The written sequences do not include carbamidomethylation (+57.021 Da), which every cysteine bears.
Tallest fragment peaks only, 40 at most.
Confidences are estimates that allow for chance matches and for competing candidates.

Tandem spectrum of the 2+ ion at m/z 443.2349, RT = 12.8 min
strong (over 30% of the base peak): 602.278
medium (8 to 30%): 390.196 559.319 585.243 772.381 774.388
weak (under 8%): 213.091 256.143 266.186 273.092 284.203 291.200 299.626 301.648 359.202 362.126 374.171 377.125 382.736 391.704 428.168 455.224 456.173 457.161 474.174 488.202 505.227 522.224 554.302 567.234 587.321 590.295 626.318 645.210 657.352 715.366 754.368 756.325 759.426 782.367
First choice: LGLPDENK 99%
PTMs: none; Chemical formula: C38H64N10O14; Calculated monoisotopic mass: 884.4603 Da; Mass error: -5.8 ppm; Bond coverage: 5 of 7; Protein: Chloride channel CLIC-like protein 1 (Clcc1, Q99LI2); Position in protein: 111-118; Residues the ladder does not order: E6-K8
What each peak is:
266.186  b3-H2O
301.648  y5^2
390.196  y3
456.173  internal PDEN
488.202  y4-NH3
505.227  y4
585.243  y5-NH3
602.278  y5
715.366  y6
754.368  y7-H2O
772.381  y7

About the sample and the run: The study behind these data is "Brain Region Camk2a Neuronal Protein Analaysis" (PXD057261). Taxon: Mus musculus. Conditions of this sample: extract: BONCAT-labelled protein enrichment (DBCO beads). Proteins were digested with trypsin. Source instrument: timsTOF Pro.